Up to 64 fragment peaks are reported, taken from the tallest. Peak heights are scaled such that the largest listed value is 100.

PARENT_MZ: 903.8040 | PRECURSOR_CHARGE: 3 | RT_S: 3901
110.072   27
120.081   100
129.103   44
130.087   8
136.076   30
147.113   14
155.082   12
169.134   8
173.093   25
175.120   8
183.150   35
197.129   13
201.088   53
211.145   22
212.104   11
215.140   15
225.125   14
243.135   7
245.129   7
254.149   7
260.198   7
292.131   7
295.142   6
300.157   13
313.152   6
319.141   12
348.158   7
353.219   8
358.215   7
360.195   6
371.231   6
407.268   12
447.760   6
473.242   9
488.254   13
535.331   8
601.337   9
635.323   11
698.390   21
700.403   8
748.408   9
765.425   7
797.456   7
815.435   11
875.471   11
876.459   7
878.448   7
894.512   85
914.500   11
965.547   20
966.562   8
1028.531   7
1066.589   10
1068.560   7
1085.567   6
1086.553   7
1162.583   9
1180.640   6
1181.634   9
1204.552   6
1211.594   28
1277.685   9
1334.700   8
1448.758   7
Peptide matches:
#1 AEFPIFDKVDVNGPNTAPVYQFLK | 99%
Formula: C128H189N29O36 | Calculated mass: 2708.3850 Da | Cleavages seen: 15 of 23 | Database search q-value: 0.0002 | Observed mass: 2708.390 Da
Interpreted peaks: 120.081 = imm. F | 129.103 = y1-H2O | 130.087 = y1-NH3 | 136.076 = imm. Y | 147.113 = y1 | 155.082 = internal GP | 169.134 = internal PV-CO | 173.093 = a2 | 183.150 = internal PI-CO | 197.129 = internal PV | 201.088 = b2 | 211.145 = internal PI | 212.104 = internal PN | 245.129 = internal FP | 260.198 = y2 | 292.131 = internal YQ | 295.142 = internal PNT-H2O | 313.152 = internal PNT | 348.158 = b3 | 358.215 = internal FPI | 360.195 = internal PVY | 407.268 = y3 | 447.760 = y7²⁺ | 473.242 = internal PIFD | 488.254 = internal PVYQ | 535.331 = y4 | 601.337 = internal PIFDK | 635.323 = internal PVYQF | 698.390 = y5 | 700.403 = internal PIFDKV | 748.408 = internal PVYQFL | 797.456 = y6 | 894.512 = y7 | 965.547 = y8 | 1066.589 = y9 | 1162.583 = b10 | 1180.640 = y10 | 1181.634 = y21²⁺ | 1277.685 = y11 | 1448.758 = y13

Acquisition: Proteolysis: trypsin. The fragmentation method was HCD.